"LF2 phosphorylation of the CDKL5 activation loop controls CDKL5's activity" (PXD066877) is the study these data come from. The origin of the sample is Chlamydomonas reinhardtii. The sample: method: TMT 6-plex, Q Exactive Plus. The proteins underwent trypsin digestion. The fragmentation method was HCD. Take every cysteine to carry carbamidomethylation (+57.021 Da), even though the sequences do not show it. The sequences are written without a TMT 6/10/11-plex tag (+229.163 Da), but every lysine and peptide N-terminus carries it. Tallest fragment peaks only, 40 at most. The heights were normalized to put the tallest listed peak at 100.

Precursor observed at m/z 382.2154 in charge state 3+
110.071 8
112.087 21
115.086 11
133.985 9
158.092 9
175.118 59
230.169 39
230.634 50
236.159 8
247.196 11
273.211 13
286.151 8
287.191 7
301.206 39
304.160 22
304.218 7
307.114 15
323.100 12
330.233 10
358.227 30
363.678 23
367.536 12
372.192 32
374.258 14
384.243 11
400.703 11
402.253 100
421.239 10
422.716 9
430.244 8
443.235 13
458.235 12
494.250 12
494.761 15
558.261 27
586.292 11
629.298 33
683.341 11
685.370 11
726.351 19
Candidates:
- ATPADRER: 99%
Modifications: only the fixed ones | Chemical formula: C44[13C]4H82N15[15N]O16 | Theoretical neutral mass: 1143.6199 Da | Precursor mass error: +3.9 ppm | Share of listed intensity explained: 72% | Bond coverage: 5 of 7 | Observed mass: 1143.624 Da | Order not fixed by the main ion series: P3-D5
Labelled peaks: {"402.253": "b2", "175.118": "y1", "230.634": "y3++", "301.206": "b1", "230.169": "cleaved tag", "629.298": "y5-NH3", "372.192": "y6++", "558.261": "y4-NH3", "363.678": "y6-NH3++", "304.160": "y2", "112.087": "imm(R-NH3)", "726.351": "y6-NH3", "374.258": "a2", "443.235": "y3-NH3", "273.211": "a1", "384.243": "b2-H2O", "685.370": "b5", "421.239": "b6++", "158.092": "y1-NH3", "422.716": "y7++", "286.151": "y2-H2O"}